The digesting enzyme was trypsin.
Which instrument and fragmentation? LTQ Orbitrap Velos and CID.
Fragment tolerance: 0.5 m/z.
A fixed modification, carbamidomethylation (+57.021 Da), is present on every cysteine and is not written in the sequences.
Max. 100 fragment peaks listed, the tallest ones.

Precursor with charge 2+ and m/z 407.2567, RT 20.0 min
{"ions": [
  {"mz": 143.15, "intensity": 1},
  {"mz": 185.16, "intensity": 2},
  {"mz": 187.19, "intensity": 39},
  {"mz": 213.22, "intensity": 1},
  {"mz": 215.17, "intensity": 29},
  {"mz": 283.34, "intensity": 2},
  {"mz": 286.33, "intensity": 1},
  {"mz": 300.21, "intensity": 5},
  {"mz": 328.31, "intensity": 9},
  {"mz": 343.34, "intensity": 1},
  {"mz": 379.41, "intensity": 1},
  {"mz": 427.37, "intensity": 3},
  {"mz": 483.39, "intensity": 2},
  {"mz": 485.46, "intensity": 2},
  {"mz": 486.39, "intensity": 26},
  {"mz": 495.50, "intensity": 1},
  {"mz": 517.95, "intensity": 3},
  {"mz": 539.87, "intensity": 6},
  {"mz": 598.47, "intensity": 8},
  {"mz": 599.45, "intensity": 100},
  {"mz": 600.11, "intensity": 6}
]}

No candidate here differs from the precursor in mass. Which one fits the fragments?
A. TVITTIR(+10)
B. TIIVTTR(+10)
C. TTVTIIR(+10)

Answer: B, TIIVTTR(+10). How many b and y ions match? 1 for A, 8 for B and 1 for C.

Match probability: 0.99
Fragment annotation: 599.45: y5, 187.19: a2, 215.17: b2, 486.39: y4, 328.31: b3, 427.37: b4, 185.16: y1, 286.33: y2